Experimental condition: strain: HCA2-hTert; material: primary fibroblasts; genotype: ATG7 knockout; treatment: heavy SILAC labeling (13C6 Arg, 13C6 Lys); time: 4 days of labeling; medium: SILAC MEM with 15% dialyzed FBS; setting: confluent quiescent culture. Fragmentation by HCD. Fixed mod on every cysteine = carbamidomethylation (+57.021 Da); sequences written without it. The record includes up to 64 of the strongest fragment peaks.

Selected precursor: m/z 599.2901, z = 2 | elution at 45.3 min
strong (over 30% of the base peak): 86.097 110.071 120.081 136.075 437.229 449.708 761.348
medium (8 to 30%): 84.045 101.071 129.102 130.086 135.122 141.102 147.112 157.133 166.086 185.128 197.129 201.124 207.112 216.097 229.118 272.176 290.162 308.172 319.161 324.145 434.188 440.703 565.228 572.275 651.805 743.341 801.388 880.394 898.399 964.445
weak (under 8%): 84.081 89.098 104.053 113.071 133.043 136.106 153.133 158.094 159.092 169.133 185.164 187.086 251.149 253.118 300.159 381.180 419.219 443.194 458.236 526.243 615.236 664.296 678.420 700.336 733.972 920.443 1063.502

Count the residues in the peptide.
10 amino acid residues.

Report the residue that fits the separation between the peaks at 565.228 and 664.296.
That is a gap of 99.068, so it matches valine (V) (residue mass 99.068).

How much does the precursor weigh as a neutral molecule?
Result 1196.566 Da; calc: (m/z − 1.00728) × 2.

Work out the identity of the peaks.
147.112  y1+ +K
319.161  y3+ +GD
434.188  y4+ +N(deam)
565.228  y5+ +M
664.296  y6+ +V
761.348  y7+ +P
381.180  y7++
898.399  y8+ +H
449.708  y8++
437.229  b3+ +LWH
129.102  y1-H2O+
130.086  y1-NH3+
743.341  y7-H2O+
880.394  y8-H2O+
440.703  y8-H2O++
419.219  b3-H2O+
308.172  b5-H2O++
272.176  a2+
169.133  int PV-CO
197.129  int PV
324.145  int WH
443.194  int PVMN(deam)
84.081  imm(K-NH3)
86.097  imm(L/I)
104.053  imm(M)
110.071  imm(H)
159.092  imm(W)

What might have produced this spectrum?
LWHPVMN(deam)GDK
Confidence: 0.99